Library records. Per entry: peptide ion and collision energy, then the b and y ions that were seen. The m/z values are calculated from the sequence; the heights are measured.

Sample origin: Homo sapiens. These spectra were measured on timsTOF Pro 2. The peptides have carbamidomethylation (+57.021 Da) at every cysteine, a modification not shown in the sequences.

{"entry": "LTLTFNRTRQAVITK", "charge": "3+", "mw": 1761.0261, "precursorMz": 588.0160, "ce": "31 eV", "msms": [[215.139,23,"b2"],[248.160,50,"y2"],[429.271,43,"b4"],[531.350,26,"y5"],[552.320,33,"b9++"],[576.339,54,"b5"],[616.349,53,"b10++"],[651.867,52,"b11++"],[701.402,63,"b12++"],[717.912,70,"y12++"],[757.944,84,"b13++"],[774.454,100,"y13++"],[808.468,88,"b14++"],[824.978,83,"y14++"],[846.483,28,"b7"],[916.557,29,"y8"],[1103.632,31,"b9"]]}

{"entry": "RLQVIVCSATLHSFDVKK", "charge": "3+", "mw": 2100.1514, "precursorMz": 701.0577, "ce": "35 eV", "msms": [[275.208,77,"y2"],[374.276,80,"y3"],[398.251,25,"b3"],[430.735,40,"y7++"],[435.255,73,"b7++"],[478.771,90,"b8++"],[487.277,73,"y8++"],[497.319,100,"b4"],[537.801,62,"y9++"],[564.813,70,"b10++"],[573.319,67,"y10++"],[610.404,91,"b5"],[636.372,45,"y5"],[696.851,51,"y12++"],[709.472,88,"b6"],[723.404,73,"y6"],[733.401,38,"b13++"],[746.385,58,"y13++"],[806.935,66,"b14++"],[860.462,54,"y7"],[864.448,66,"b15++"],[869.503,69,"b7"],[913.983,46,"b16++"],[956.535,33,"b8"],[973.547,61,"y8"],[978.030,100,"b17++"],[1027.572,43,"b9"],[1074.594,37,"y9"],[1128.619,42,"b10"],[1232.663,61,"y11"],[1241.703,39,"b11"],[1392.694,31,"y12"],[1491.762,16,"y13"]]}

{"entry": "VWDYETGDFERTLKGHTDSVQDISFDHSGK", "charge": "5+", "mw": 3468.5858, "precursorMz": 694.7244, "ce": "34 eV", "msms": [[286.155,39,"b2"],[291.166,45,"y3"],[401.182,68,"b3"],[428.225,42,"y4"],[445.722,54,"y8++"],[503.235,40,"y9++"],[543.252,52,"y5"],[567.265,53,"y10++"],[690.321,44,"y6"],[693.288,24,"b5"],[717.828,15,"y13++"],[768.352,45,"y14++"],[777.353,100,"y7"],[794.336,38,"b6"],[836.882,37,"y15++"],[890.437,57,"y8"],[1005.464,34,"y9"],[1119.509,43,"b19++"],[1133.522,30,"y10"],[1232.591,17,"y11"],[1319.623,30,"y12"]]}

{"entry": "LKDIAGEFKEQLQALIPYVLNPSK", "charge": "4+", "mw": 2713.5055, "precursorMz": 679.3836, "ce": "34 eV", "msms": [[364.203,9,"b7++"],[459.258,67,"y8++"],[558.325,18,"y5"],[657.393,93,"y6"],[786.425,59,"b14++"],[820.456,69,"y7"],[842.967,100,"b15++"],[917.509,36,"y8"]]}

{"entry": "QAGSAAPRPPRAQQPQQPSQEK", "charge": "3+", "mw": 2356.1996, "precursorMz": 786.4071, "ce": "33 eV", "msms": [[276.155,40,"y2"],[404.214,100,"y3"],[471.238,32,"y8++"],[588.299,55,"y5"],[716.357,59,"y6"],[757.403,72,"b15++"],[885.461,16,"b17++"],[941.469,42,"y8"],[977.504,62,"b19++"],[1041.533,34,"b20++"],[1106.054,18,"b21++"],[1115.078,65,"y21++"]]}

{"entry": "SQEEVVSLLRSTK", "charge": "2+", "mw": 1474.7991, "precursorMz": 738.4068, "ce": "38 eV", "msms": [[345.140,76,"b3"],[474.183,86,"b4"],[491.294,47,"y4"],[573.251,66,"b5"],[604.378,96,"y5"],[672.320,100,"b6"],[717.462,81,"y6"],[759.352,52,"b7"],[804.494,55,"y7"],[903.562,64,"y8"],[985.520,39,"b9"],[1002.631,34,"y9"],[1131.673,25,"y10"],[1260.716,45,"y11"]]}

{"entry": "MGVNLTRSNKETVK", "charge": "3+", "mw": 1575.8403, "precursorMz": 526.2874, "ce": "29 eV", "msms": [[288.138,13,"b3"],[347.229,10,"y3"],[476.271,13,"y4"],[487.248,13,"b9++"],[515.265,8,"b5"],[531.799,24,"y9++"],[551.295,11,"b10++"],[588.341,15,"y10++"],[604.366,8,"y5"],[616.312,16,"b6"],[645.362,67,"y11++"],[666.340,12,"b12++"],[694.896,15,"y12++"],[718.409,25,"y6"],[723.407,100,"y13++"],[805.441,10,"y7"],[859.445,8,"b8"],[1062.590,6,"y9"],[1101.583,8,"b10"],[1175.674,3,"y10"]]}

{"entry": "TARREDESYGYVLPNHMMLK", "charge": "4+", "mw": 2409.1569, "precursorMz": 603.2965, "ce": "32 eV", "msms": [[260.197,25,"y2"],[391.237,28,"y3"],[429.707,31,"b7++"],[435.720,32,"y7++"],[485.294,22,"b4"],[492.262,25,"y8++"],[522.278,19,"y4"],[541.796,13,"y9++"],[554.755,27,"b9++"],[583.265,39,"b10++"],[614.337,8,"b5"],[659.337,20,"y5"],[664.797,55,"b11++"],[714.331,100,"b12++"],[729.364,15,"b6"],[733.370,16,"y12++"],[770.873,17,"b13++"],[773.380,20,"y6"],[858.406,11,"b7"],[870.432,45,"y7"],[876.421,41,"b15++"],[945.438,24,"b8"],[983.516,18,"y8"],[1082.585,25,"y9"],[1132.533,2,"b19++"],[1328.587,15,"b11"]]}